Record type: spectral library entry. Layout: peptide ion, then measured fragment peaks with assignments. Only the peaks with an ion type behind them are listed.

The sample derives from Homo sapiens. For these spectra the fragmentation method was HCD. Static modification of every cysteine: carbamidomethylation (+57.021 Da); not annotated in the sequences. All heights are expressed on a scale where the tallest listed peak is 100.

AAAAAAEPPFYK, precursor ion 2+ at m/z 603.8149
115.09 21 a2+
120.08 6 imm(F)
129.10 7 y1-H2O+
130.09 2 y1-NH3+
136.08 2 imm(Y)
143.08 48 b2+
147.11 6 y1+
201.09 4 int(AE)
214.12 67 b3+
217.13 7 int(PF-CO)
245.13 3 int(PF)
257.16 18 a4+
272.12 3 int(AAE)
285.16 35 b4+
298.14 2 int(AEP)
310.18 7 y2+
328.20 9 a5+
342.18 9 int(PPF)
343.16 3 int(AAAE)
356.19 20 b5+
369.18 4 int(AAEP)
427.23 3 b6+
440.22 3 y3-NH3+
457.25 3 y3+
505.25 7 int(PPFY)
538.26 2 b7-H2O+
554.30 14 y4+
651.35 100 y5+
762.38 10 y6-H2O+
780.39 7 y6+
851.43 16 y7+
922.47 19 y8+
993.51 5 y9+
1064.55 2 y10+
Estimated confidence: 99%

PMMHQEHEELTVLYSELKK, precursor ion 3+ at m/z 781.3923
110.07 16 imm(H)
129.10 39 y1-H2O+
130.09 4 y1-NH3+
136.08 13 imm(Y)
147.11 6 y1+
201.11 23 a2+
201.12 5 int(TV)
229.10 30 b2+
242.19 11 int(LK)
257.20 4 y2-H2O+
269.11 5 int(MH)
275.21 15 y2+
330.17 11 int(SEL)
362.14 6 int(YSE-H2O)
380.15 10 int(YSE)
388.29 15 y3+
395.17 4 int(HQE)
446.19 6 b7++
493.23 14 int(LYSE)
497.20 5 b4+
510.71 33 b8++
517.34 5 y4+
575.23 85 b9++
604.36 23 y5+
625.26 6 b5+
631.77 32 b10++
673.29 100 b11-H2O++
682.29 30 b11++
722.83 25 b12-H2O++
731.83 17 b12++
732.33 20 b12++ isotope
754.30 15 b6+
767.43 48 y6+
880.51 54 y7+
891.37 13 b7+
979.59 25 y8+
992.01 13 y16++
1080.64 34 y9+
1193.72 15 y10+
1322.75 5 y11+
Estimated confidence: 99%

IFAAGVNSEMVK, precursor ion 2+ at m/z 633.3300
120.08 65 imm(F)
129.10 9 y1-H2O+
130.09 3 y1-NH3+
147.11 15 y1+
191.12 4 int(FA-CO)
202.08 3 int(NS)
219.11 8 int(FA)
233.17 100 a2+
246.18 4 y2+
261.16 59 b2+
290.15 3 int(FAA)
331.13 2 int(NSE)
332.20 25 b3+
377.22 4 y3+
506.26 3 y4+
593.30 9 y5+
707.34 21 y6+
806.41 7 y7+
863.43 31 y8+
934.47 28 y9+
1005.51 44 y10+
1152.57 4 y11+
Estimated confidence: 90%

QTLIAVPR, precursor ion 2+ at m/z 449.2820
158.09 1 y1-NH3+
175.12 7 y1+
187.14 2 int(TL-CO)
199.18 6 int(LI-CO)
202.12 5 a2+
212.10 21 b2-H2O+
213.09 4 b2-NH3+
215.14 2 int(TL)
227.18 2 int(LI)
230.11 10 b2+
255.15 16 y2-NH3+
272.17 23 y2+
278.19 3 y5++
298.21 2 int(LIA)
325.19 11 b3-H2O+
326.17 4 b3-NH3+
343.20 4 b3+
371.24 19 y3+
438.27 4 b4-H2O+
439.26 8 b4-NH3+
440.28 53 precursor-H2O++
442.28 100 y4+
509.31 3 b5-H2O+
510.30 3 b5-NH3+
555.36 55 y5+
608.39 2 b6-H2O+
668.45 53 y6+
751.49 1 y7-H2O+
769.50 8 y7+
Estimated confidence: 99%